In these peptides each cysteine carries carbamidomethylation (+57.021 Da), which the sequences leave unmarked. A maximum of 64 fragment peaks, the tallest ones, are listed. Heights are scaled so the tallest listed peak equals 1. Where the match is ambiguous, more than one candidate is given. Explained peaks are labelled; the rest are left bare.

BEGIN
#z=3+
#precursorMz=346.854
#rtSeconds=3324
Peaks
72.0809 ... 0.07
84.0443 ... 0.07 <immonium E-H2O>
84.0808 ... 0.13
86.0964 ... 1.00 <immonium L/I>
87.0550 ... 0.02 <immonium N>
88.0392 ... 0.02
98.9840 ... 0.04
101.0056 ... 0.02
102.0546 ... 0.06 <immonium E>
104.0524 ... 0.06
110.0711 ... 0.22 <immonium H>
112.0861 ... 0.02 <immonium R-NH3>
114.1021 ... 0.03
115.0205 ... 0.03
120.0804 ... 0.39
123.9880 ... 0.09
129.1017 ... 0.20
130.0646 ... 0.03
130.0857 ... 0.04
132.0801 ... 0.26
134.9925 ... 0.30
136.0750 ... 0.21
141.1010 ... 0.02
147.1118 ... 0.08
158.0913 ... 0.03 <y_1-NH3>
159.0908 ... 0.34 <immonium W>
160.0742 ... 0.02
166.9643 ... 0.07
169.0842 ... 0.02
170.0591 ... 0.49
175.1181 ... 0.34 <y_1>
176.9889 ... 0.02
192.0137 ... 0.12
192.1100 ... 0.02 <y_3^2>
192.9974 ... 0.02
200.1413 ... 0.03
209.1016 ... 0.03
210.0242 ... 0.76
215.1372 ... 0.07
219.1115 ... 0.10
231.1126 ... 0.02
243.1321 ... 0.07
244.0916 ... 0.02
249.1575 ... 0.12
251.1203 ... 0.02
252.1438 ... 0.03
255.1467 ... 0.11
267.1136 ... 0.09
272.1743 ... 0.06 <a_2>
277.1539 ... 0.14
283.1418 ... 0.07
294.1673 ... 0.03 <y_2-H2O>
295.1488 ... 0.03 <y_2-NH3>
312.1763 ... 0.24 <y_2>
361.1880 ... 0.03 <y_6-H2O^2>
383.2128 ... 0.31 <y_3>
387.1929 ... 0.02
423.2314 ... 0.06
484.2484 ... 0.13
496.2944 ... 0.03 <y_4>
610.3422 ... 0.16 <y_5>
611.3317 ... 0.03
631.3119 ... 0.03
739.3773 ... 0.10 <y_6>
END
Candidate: WIENLAHR
Match probability: 99%
Chemical formula: C47H71N15O12
Matched intensity: 40%
Cleavages seen: 6 of 7
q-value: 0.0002
Protein match: Uncharacterized protein (MEDL_42896, A0A8S3TM75)
Residues: 119-126
Protein's organism: Mytilus edulis
Stretches of unproven order: W1-I2

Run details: Taxon: Mytilus edulis. Digestion of the proteins employed trypsin. Mass spectrometer: Q Exactive.